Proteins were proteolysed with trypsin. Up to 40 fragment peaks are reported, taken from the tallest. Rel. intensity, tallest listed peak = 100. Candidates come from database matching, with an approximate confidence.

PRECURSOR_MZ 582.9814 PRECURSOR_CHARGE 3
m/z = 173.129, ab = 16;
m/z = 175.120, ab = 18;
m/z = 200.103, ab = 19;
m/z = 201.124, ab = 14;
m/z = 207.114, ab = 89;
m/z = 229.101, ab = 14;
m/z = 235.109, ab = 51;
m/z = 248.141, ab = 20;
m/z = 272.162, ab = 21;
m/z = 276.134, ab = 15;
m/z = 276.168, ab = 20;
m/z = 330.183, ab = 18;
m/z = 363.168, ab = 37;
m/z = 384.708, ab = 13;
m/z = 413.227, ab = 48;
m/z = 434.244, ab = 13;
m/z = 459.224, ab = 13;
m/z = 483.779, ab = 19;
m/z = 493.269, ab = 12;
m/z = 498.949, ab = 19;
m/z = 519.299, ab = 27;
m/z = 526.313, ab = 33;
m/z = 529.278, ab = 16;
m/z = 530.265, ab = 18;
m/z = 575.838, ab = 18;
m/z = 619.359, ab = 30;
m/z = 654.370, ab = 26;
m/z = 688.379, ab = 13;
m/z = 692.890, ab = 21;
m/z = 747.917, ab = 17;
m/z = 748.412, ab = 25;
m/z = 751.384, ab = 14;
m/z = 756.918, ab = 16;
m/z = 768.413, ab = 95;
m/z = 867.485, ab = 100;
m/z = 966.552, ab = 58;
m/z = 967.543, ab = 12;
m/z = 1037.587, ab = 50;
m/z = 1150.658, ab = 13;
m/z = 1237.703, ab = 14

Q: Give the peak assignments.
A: y1+ +R (175.12), y2+ +T (276.17), y3+ +H (413.23), y3++ (207.11), y4+ +I (526.31), y5+ +Q (654.37), y6+ +N (768.41), y6++ (384.71), y7+ +V (867.49), y7++ (434.24), y8+ +V (966.55), y8++ (483.78), y9+ +A (1037.59), y9++ (519.30), y10+ +L (1150.66), y10++ (575.84), y11+ +S (1237.70), y11++ (619.36), y12++ +F (692.89), y13++ +Q (756.92), b2+ +YA (235.11), b3+ +Q (363.17), y6-NH3+ (751.38), y13-H2O++ (747.92), y13-NH3++ (748.41), internal-SL-CO (173.13), internal-AQ (200.10), internal-SL (201.12), internal-QF-CO (248.14), internal-SLA (272.16), internal-QF (276.13)

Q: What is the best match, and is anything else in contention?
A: YAQFSLAVVNQIHTR (0.99)